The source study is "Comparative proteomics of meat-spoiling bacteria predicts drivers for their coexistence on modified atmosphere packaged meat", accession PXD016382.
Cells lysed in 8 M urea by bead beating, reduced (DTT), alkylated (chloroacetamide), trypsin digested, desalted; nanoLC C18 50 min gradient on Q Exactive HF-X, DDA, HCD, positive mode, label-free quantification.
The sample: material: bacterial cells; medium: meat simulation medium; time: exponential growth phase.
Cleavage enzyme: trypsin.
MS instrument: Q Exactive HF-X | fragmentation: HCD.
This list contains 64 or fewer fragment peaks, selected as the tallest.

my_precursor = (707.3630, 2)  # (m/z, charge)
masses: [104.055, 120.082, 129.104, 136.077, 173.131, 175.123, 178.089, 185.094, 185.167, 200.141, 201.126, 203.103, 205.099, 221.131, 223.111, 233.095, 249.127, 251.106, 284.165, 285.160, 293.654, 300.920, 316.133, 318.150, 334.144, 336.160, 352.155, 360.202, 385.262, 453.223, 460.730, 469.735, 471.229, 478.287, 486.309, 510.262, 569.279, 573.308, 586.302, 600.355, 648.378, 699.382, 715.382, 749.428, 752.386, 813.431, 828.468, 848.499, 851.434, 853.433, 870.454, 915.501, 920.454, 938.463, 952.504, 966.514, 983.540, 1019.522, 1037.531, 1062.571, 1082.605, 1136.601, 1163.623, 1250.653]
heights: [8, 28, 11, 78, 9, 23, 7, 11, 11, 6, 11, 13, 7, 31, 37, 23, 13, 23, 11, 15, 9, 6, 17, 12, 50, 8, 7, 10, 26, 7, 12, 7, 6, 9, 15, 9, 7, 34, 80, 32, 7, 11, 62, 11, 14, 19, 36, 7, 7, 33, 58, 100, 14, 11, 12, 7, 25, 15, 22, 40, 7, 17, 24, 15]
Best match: YSTFSIDNTPLR, secure
Molecular formula: C63H96N16O21; Mass error: +12.6 ppm; Explained intensity: 56%; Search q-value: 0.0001; Source protein: Lipid II isoglutaminyl synthase (glutamine-hydrolyzing) subunit MurT (murT, A0A9Q3SU20); Residues: 259-270; Taxon: Leuconostoc gasicomitatum; Stretches of unproven order: P10-L11
Interpreted peaks: 120.082 imm. F | 136.077 imm. Y | 173.131 SI-CO internal | 175.123 y1 | 201.126 SI internal | 221.131 TF-CO internal | 223.111 a2 | 233.095 b2-H2O | 249.127 TF internal | 251.106 b2 | 318.150 STF-H2O internal | 334.144 b3-H2O | 336.160 STF internal | 352.155 b3 | 385.262 y3 | 486.309 y4 | 573.308 y10-H2O^2 | 600.355 y5 | 715.382 y6 | 828.468 y7 | 915.501 y8 | 1062.571 y9 | 1163.623 y10 | 1250.653 y11